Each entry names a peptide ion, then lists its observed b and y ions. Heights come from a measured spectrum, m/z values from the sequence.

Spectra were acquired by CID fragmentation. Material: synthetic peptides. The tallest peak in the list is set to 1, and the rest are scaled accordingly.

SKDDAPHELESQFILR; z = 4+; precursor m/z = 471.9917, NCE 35
175.1190 (0.03) "y1"
201.1472 (0.04) "y3²⁺"
216.1343 (0.04) "b2"
274.6814 (0.16) "y4²⁺"
288.2030 (0.28) "y2"
338.7107 (0.03) "y5²⁺"
374.8402 (0.04) "b10³⁺"
382.2267 (0.04) "y6²⁺"
401.2871 (0.47) "y3"
403.8509 (0.10) "b11³⁺"
440.6934 (0.93) "b8²⁺"
446.7480 (0.33) "y7²⁺"
480.5929 (0.04) "y12³⁺"
495.5599 (0.27) "b13³⁺"
497.2354 (0.04) "b9²⁺"
533.2546 (0.19) "b14³⁺"
548.3555 (0.86) "y4"
561.7567 (0.70) "b10²⁺"
570.9493 (0.02) "b15³⁺"
605.2728 (0.40) "b11²⁺"
614.2780 (0.15) "b6"
669.3021 (1.00) "b12²⁺"
742.8362 (0.37) "b13²⁺"
799.3783 (0.02) "b14²⁺"

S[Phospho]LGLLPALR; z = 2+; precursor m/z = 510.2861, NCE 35
175.1190 (0.02) "y1"
281.0897 (0.09) "b2"
288.2030 (0.02) "y2"
338.1112 (0.17) "b3"
359.2401 (0.01) "y3"
370.2449 (0.01) "y7²⁺"
426.7869 (0.01) "y8²⁺"
451.1952 (0.42) "b4"
456.2929 (1.00) "y4"
564.2793 (0.43) "b5"
569.3770 (0.88) "y5"
682.4610 (0.15) "y6"
739.4825 (0.25) "y7"

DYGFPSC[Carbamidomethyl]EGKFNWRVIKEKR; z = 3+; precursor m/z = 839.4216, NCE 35
279.0975 (0.03) "b2"
303.2139 (0.04) "y2"
336.1190 (0.06) "b3"
483.1874 (0.02) "b4"
673.4355 (0.03) "y5"
688.4015 (0.01) "y10²⁺"
772.5040 (0.01) "y6"
780.9597 (0.06) "y12²⁺"
925.4963 (0.03) "y14²⁺"
969.0123 (0.07) "y15²⁺"
1017.5387 (1.00) "y16²⁺"
1043.0042 (0.01) "b17²⁺"
1091.0729 (0.02) "y17²⁺"
1107.5255 (0.10) "b18²⁺"
1119.5836 (0.09) "y18²⁺"
1171.5730 (0.06) "b19²⁺"